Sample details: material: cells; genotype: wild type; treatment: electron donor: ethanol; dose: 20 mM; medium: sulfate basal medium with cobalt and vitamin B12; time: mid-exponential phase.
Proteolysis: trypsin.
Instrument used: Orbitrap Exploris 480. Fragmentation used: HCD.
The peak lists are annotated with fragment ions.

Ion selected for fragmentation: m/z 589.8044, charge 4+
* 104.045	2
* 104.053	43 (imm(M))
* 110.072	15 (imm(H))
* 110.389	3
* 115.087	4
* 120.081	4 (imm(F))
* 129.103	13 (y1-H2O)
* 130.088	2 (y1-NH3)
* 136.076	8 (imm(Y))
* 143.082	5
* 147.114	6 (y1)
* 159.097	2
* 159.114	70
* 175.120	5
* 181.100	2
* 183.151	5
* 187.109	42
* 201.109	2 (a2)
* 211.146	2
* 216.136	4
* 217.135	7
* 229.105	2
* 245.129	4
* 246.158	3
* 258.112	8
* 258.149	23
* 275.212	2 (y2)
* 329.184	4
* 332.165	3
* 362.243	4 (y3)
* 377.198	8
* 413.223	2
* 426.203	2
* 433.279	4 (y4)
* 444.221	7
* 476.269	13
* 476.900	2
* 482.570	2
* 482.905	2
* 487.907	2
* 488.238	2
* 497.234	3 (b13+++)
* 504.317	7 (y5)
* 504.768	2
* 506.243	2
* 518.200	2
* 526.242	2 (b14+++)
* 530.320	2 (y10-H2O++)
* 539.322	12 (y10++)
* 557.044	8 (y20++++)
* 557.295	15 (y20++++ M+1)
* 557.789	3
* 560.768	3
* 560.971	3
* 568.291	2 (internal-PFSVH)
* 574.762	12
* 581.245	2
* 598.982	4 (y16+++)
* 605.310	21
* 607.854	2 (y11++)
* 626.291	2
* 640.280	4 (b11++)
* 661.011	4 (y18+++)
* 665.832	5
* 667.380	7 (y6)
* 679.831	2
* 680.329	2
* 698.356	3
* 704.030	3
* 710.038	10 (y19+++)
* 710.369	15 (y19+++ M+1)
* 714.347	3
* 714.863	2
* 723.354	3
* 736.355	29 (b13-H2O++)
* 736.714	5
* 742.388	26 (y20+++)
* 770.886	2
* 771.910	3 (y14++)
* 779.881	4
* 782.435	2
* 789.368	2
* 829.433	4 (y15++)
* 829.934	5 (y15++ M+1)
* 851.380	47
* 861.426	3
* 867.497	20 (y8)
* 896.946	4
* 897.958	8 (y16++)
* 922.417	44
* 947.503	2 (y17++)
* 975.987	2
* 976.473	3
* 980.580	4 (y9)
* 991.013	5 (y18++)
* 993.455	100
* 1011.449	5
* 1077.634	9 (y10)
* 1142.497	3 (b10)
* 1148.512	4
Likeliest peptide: MPFSVHDNVDHPISLYAASKK
Match confidence: almost certain
Other possibilities: none close
PTMs: none
Molecular formula: C106H162N28O31S
Matched intensity: 37%
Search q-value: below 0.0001
Precursor neutral mass: 2355.188 Da
Order not fixed by the main ion series: N8-D10
Probably co-isolated: SVAADMEVMAR, charge 2, m/z 590.28; its peaks: y1 at 175.12; b2 at 187.11; y2 at 246.16; b4 at 329.18; y3 at 377.20; y4 at 476.27; y5 at 605.31; y7 at 851.38; y8 at 922.42; y9 at 993.46